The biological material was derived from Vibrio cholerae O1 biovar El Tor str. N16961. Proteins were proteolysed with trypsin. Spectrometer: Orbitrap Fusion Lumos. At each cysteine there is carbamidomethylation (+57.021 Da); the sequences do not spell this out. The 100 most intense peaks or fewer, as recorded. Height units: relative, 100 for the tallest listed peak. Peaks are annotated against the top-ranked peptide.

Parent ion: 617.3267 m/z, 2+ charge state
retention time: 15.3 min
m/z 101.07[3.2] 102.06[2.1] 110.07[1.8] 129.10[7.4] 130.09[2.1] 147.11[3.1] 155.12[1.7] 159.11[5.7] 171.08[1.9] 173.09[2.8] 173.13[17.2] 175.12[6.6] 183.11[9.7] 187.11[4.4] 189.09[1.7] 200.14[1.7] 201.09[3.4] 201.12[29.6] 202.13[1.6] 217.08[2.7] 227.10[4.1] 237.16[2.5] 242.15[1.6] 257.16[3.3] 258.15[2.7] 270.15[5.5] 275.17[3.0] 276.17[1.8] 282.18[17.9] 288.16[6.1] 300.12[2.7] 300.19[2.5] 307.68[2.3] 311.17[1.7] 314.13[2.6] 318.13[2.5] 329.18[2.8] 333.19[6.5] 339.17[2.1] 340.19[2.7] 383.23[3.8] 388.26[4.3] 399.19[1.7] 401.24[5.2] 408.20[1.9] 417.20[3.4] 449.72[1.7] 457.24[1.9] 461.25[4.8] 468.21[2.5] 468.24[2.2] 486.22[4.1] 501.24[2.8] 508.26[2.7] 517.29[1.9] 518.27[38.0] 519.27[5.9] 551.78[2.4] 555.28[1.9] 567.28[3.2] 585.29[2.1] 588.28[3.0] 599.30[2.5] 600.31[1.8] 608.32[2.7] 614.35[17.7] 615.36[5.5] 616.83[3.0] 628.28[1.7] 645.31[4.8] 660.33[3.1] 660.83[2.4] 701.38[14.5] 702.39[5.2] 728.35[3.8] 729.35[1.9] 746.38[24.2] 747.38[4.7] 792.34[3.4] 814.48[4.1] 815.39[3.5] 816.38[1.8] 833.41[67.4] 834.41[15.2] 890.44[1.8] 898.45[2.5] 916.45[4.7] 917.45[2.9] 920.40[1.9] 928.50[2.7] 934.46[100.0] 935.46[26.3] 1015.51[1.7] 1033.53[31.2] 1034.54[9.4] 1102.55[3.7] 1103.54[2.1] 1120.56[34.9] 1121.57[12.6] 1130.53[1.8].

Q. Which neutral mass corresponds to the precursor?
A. From (m/z − 1.00728) × 2 we get 1232.639 Da.

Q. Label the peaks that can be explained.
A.
175.12: y1
276.17: y2
333.19: y3
461.25: y4
518.27: y5
746.38: y7
833.41: y8
934.46: y9
1033.53: y10
1120.56: y11
201.12: b2
300.19: b3
401.24: b4
501.24: y5-NH3
816.38: y8-NH3
408.20: y8-H2O^2
916.45: y9-H2O
1015.51: y10-H2O
508.26: y10-H2O^2
1102.55: y11-H2O
1103.54: y11-NH3
551.78: y11-H2O^2
183.11: b2-H2O
282.18: b3-H2O
383.23: b4-H2O
599.30: b6-H2O
173.13: a2
608.32: precursor-H2O^2
159.11: internal SV-CO
171.08: internal TS-H2O
187.11: internal SV
189.09: internal TS
217.08: internal SE
270.15: internal SVT-H2O
288.16: internal SVT
300.12: internal TSE-H2O
318.13: internal TSE
417.20: internal VTSE
101.07: Imm-Q
102.06: Imm-E
202.13: b2 13C
519.27: y5 13C
600.31: b6-H2O 13C
747.38: y7 13C
834.41: y8 13C
917.45: y9-H2O 13C
935.46: y9 13C
1034.54: y10 13C
1121.57: y11 13C

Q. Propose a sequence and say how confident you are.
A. ISVTSEVGQGTR
Est. probability: 0.99